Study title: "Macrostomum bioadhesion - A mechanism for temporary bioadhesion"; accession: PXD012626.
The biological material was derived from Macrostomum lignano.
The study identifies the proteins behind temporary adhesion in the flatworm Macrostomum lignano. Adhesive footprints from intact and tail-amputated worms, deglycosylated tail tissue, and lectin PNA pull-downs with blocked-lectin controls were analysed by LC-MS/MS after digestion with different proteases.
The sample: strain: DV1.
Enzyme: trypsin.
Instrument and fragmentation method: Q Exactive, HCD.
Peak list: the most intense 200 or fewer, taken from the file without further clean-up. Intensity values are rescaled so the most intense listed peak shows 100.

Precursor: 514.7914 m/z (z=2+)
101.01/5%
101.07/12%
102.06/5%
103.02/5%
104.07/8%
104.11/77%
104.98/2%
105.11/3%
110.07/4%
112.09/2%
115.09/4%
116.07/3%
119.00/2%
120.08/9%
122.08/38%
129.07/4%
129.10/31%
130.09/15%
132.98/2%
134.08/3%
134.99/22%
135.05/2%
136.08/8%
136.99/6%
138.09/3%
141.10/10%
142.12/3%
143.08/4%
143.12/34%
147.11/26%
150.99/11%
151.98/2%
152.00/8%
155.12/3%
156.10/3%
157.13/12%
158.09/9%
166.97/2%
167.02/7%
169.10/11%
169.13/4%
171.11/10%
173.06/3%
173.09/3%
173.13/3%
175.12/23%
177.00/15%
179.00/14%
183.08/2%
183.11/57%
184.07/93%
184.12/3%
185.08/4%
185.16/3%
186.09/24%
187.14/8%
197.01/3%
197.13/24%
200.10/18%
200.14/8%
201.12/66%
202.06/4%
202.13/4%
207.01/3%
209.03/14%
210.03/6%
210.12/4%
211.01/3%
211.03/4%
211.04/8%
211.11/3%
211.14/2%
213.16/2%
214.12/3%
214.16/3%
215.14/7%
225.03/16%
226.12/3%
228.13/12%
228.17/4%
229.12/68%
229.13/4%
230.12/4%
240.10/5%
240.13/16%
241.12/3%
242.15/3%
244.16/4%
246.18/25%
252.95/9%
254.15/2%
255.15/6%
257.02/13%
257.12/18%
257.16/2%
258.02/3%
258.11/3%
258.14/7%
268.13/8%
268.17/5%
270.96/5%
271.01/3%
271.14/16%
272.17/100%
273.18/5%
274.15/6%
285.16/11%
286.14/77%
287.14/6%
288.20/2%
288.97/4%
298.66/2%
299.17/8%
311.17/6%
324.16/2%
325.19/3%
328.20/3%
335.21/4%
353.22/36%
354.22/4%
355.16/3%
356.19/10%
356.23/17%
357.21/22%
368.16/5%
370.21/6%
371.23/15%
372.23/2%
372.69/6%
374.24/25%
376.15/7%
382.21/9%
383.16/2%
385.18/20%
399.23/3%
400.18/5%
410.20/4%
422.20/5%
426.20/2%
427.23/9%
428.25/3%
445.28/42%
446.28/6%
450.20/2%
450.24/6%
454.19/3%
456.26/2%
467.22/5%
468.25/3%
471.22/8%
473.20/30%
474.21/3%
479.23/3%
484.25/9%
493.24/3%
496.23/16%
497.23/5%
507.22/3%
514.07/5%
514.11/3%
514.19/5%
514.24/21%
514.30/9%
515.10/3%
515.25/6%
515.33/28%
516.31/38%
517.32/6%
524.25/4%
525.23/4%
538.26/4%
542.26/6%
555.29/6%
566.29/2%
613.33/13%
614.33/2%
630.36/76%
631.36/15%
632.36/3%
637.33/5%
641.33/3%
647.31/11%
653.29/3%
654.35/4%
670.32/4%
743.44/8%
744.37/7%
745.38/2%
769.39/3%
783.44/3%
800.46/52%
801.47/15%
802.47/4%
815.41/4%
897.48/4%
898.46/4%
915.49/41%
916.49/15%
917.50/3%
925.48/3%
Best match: LDGLNAAQVK - near certain, 99%
Modified residues: none
Elemental formula: C44H77N13O15
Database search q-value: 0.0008
Observed mass: 1027.568 Da
Order taken from the database: N5-A6
Identified fragments: [(101.07, "immonium Q"), (129.10, "y1-H2O"), (130.09, "y1-NH3"), (147.11, "y1"), (201.12, "a2"), (202.13, "a2 isotope"), (211.11, "b2-H2O"), (228.17, "y2-H2O"), (229.12, "b2"), (230.12, "b2 isotope"), (246.18, "y2"), (257.12, "NAA internal"), (258.14, "a3"), (268.13, "b3-H2O"), (271.14, "AAQ internal"), (285.16, "GLN internal"), (286.14, "b3"), (287.14, "b3 isotope"), (299.17, "LNA internal"), (356.19, "GLNA internal"), (356.23, "y3-H2O"), (357.21, "y3-NH3"), (370.21, "LNAA internal"), (374.24, "y3"), (385.18, "NAAQ internal"), (400.18, "DGLN internal"), (428.25, "y4-NH3"), (445.28, "y4"), (446.28, "y4 isotope"), (566.29, "b6-H2O"), (613.33, "y6-NH3"), (614.33, "y6-NH3 isotope"), (630.36, "y6"), (631.36, "y6 isotope"), (632.36, "y6 2nd isotope"), (637.33, "b7-H2O"), (743.44, "y7"), (783.44, "y8-NH3"), (800.46, "y8"), (801.47, "y8 isotope"), (802.47, "y8 2nd isotope"), (897.48, "y9-H2O"), (898.46, "y9-NH3"), (915.49, "y9"), (916.49, "y9 isotope"), (917.50, "y9 2nd isotope")]